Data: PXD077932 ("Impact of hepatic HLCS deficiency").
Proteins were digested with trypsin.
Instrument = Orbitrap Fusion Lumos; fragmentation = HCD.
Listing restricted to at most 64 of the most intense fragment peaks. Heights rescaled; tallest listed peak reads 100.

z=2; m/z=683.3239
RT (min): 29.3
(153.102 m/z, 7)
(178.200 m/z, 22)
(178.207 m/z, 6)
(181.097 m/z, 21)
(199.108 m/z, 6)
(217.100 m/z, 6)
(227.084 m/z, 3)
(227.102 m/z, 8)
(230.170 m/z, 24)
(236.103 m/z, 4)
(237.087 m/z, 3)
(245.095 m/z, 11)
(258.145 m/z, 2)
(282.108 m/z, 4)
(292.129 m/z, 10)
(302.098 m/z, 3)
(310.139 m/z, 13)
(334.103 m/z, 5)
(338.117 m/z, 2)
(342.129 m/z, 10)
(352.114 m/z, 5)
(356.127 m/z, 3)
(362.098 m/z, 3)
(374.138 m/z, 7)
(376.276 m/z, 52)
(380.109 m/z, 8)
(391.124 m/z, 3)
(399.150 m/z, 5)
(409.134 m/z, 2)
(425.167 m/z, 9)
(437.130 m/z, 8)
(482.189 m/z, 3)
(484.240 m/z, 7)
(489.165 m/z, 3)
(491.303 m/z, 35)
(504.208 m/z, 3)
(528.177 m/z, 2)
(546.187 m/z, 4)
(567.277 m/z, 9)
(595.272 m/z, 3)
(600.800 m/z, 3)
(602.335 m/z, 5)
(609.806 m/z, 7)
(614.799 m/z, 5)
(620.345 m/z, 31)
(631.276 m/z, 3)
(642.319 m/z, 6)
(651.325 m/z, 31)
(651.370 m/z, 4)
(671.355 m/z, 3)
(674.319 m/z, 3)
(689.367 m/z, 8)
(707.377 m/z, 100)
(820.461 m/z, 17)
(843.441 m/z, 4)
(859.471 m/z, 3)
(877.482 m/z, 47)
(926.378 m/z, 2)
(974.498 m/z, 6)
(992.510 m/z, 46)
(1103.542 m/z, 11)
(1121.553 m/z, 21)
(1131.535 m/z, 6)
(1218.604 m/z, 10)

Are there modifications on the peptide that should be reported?
Yes. Present: oxidation on M1 and a TMT 6/10/11-plex tag on K10.

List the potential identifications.
1) M(+15.99)PEDGLSEDK(+229.16) | 99%

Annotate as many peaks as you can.
y4 (707.377); y1 (376.276); y6 (877.482); y7 (992.510); y2 (491.303); y3 (620.345); prec-CH4SO^2 (651.325); cleaved tag (230.170); b2-CH4SO (181.097); y8 (1121.553); y5 (820.461); b3-CH4SO (310.139); y8-H2O (1103.542); b2 (245.095); y9 (1218.604); PED internal (342.129); b4-CH4SO (425.167); PE internal (227.102); y4-H2O (689.367); b3 (374.138); y9^2 (609.806); y7-H2O (974.498); PE-CO internal (199.108); a2 (217.100); y3-H2O (602.335); PEDG internal (399.150); b5 (546.187); b6-CH4SO (595.272); b3-H2O (356.127); b5-CH4SO (482.189); y9-H2O^2 (600.800); y6-H2O (859.471); prec-H2O^2 (674.319); b4 (489.165); EDG internal (302.098); b2-H2O (227.084); b5-H2O (528.177); b9-CH4SO (926.378); GLS internal (258.145)